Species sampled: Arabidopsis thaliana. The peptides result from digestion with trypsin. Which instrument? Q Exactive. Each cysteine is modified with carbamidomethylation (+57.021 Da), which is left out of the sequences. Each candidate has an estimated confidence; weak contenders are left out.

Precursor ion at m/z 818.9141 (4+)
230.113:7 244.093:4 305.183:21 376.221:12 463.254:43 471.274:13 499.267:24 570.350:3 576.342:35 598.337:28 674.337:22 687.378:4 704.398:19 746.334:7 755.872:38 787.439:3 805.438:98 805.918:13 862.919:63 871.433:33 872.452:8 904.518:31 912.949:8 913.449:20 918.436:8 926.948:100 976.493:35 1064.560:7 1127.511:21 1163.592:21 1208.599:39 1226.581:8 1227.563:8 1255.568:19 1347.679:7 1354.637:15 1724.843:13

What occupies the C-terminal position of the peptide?
It is lysine (K).

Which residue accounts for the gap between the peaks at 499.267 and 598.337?
The gap equals 99.070 and corresponds to valine (V), which has a residue mass of 99.068.

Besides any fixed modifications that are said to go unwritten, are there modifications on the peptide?
Nope.

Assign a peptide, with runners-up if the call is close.
#1 FTLHVYSDRLDYVDQVLGSCVTQLSATGK - 0.99

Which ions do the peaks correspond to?
TQ internal: 230.11
DQ internal: 244.09
y3: 305.18
y4: 376.22
y5: 463.25
a4: 471.27
b4: 499.27
y6: 576.34
b5: 598.34
b11++: 674.34
y7-NH3: 687.38
y7: 704.40
b12++: 755.87
y8-H2O: 787.44
y8: 805.44
b14++: 862.92
y9: 904.52
b15-NH3++: 918.44
b15++: 926.95
b16++: 976.49
y10: 1064.56
y12: 1208.60
b11: 1347.68
b14: 1724.84

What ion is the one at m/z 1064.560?
m/z 1064.560 is y10: the last 10 residues (CVTQLSATGK), charge 1+.

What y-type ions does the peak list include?
y3, y4, y5, y6, y7, y8, y9, y10 and y12.